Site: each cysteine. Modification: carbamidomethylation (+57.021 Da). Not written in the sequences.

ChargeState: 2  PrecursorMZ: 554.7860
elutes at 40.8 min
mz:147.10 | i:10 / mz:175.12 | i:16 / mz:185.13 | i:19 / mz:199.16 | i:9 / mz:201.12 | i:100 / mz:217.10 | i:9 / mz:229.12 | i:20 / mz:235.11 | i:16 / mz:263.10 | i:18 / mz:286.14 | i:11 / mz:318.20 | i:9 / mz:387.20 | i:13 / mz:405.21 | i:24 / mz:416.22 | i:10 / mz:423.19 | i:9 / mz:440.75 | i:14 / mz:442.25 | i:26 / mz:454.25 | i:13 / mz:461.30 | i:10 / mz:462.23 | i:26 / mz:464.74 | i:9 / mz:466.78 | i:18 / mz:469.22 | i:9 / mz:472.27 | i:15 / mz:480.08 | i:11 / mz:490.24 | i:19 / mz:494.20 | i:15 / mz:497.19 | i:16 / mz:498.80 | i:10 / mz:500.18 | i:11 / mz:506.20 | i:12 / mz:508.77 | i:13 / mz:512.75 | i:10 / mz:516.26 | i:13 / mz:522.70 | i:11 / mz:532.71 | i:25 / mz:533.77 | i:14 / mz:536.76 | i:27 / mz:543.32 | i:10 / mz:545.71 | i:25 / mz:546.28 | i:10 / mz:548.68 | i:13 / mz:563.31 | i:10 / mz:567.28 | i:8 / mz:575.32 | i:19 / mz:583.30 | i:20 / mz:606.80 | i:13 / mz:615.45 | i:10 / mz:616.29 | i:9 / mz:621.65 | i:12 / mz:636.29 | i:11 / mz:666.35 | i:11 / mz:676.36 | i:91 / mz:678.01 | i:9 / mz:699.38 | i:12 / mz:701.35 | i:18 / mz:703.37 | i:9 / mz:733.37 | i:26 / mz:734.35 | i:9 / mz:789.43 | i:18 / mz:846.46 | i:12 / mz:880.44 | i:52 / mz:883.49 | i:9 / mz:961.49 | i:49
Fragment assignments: y1 +R 175.12 | y4 +SAE 462.23 | y5 +L 575.32 | y6 +T 676.36 | y8 +GI 846.46 | y9 +N(deam) 961.49 | b2 +FN(deam) 263.10 | a2 235.11 | prec-NH3(2+) 546.28 | internal N(deam)GI 286.14
Putative peptide: FN(deam)GITLSAER 0.99
PTMs: deamidation on N2
Mass error: +1.3 ppm
Cleavages seen: 6 of 9
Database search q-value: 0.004
From protein: Ribosomal protein RPL28 (RPL28, S8F371)
Order not shown by the fragments: G3-I4, S7-E9

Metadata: Sample from Toxoplasma gondii ME49. Conditions of this sample: extract: streptavidin enrichment of biotinylated proteins, in-gel tryptic digest. The peptides result from digestion with trypsin.